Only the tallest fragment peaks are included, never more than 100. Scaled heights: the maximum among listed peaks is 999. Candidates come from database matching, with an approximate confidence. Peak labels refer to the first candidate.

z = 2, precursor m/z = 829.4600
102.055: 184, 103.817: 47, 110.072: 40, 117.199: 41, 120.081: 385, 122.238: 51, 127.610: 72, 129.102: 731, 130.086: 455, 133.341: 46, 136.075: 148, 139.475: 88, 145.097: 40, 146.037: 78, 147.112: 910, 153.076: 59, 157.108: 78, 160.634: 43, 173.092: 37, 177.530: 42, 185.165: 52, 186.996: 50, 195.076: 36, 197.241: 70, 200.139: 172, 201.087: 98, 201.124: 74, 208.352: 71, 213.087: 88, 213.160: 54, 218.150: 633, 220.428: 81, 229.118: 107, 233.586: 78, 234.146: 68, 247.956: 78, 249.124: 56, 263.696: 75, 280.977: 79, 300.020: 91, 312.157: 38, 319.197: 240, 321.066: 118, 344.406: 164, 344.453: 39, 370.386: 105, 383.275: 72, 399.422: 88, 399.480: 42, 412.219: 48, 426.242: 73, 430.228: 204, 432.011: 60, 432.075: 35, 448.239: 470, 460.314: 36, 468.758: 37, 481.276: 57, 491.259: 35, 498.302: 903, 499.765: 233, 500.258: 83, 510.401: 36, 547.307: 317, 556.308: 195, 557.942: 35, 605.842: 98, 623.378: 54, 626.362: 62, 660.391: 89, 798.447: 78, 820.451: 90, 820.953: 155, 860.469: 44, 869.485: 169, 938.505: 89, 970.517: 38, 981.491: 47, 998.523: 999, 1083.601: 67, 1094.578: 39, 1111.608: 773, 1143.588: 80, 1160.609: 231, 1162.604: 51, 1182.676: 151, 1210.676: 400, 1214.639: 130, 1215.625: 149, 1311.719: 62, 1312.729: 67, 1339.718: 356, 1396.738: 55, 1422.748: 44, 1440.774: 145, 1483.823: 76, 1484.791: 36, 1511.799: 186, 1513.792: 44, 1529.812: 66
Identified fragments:
147.112,y1
218.150,y2
319.197,y3
448.239,y4
547.307,y5
660.391,y6
860.469,y8
1160.609,y11
383.275,b3
498.302,b4
626.362,b5
798.447,b7
869.485,b8
998.523,b9
499.765,b9²⁺
1111.608,b10
556.308,b10²⁺
1210.676,b11
605.842,b11²⁺
1339.718,b12
1440.774,b13
1511.799,b14
129.102,y1-H2O
130.086,y1-NH3
200.139,y2-H2O
201.124,y2-NH3
430.228,y4-H2O
1143.588,y11-NH3
1484.791,y14-NH3
481.276,b4-NH3
426.242,b8-H2O²⁺
981.491,b9-NH3
1094.578,b10-NH3
1422.748,b13-H2O
1182.676,a11
1311.719,a12
820.451,parent-H2O²⁺
145.097,int. AT-CO
173.092,int. AT
185.165,int. IV-CO
201.087,int. AE
213.160,int. IV
229.118,int. ID
102.055,imm E
820.953,parent-H2O²⁺ iso1
1312.729,a12 iso1
Peptide call: RLIDQATAEIVETAK
Probability correct: 0.99
PTMs: none
Formula: C71H124N20O25
Calculated mass: 1656.9046 Da
Error: +0.5 ppm
Explained intensity: 73%
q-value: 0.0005
Neutral mass: 1656.905 Da
Termini: one end was not made by the enzyme
Order not shown by the fragments: R1-I3, A6-T7

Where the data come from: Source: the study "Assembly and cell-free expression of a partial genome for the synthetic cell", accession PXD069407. PURE reactions (37 °C, 16 h) digested overnight with trypsin in ammonium bicarbonate; nano-LC C18 (50 cm, 105 min gradient) on Q Exactive Plus, data-dependent top-10 HCD. The sample: material: cell-free expression reaction (PURE system); time: 16 h at 37 °C; extract: tryptic digest. Digested with trypsin.